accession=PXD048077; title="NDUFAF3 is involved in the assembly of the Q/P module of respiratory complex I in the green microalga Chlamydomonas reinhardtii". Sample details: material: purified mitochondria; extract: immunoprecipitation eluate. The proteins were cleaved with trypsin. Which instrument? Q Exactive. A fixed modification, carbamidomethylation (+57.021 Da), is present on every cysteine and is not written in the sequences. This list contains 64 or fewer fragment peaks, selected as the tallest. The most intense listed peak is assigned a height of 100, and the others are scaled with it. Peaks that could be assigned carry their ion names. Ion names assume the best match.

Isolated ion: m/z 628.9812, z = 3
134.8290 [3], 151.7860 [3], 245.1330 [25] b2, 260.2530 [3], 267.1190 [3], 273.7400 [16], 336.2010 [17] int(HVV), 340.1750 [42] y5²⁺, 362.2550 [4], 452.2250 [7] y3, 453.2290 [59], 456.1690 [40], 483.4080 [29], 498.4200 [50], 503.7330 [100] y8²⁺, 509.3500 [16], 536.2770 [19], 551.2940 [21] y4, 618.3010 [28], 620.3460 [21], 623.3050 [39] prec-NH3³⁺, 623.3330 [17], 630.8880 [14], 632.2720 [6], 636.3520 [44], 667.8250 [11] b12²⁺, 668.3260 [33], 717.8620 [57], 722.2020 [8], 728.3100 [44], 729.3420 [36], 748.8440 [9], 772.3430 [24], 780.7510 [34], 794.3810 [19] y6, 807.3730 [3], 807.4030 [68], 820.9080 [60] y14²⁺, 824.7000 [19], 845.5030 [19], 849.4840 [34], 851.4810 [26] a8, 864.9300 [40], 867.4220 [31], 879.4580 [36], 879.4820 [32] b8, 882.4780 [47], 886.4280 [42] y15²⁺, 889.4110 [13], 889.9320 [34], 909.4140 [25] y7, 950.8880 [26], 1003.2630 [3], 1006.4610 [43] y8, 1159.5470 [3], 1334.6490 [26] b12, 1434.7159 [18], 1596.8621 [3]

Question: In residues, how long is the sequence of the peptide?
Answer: Number of residues: 16.

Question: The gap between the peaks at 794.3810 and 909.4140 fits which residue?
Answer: The residue matching the gap of 115.0330 is aspartate (D), residue mass 115.0269.

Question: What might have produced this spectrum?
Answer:
1. LMLADHVVPDDQVYNR 0.99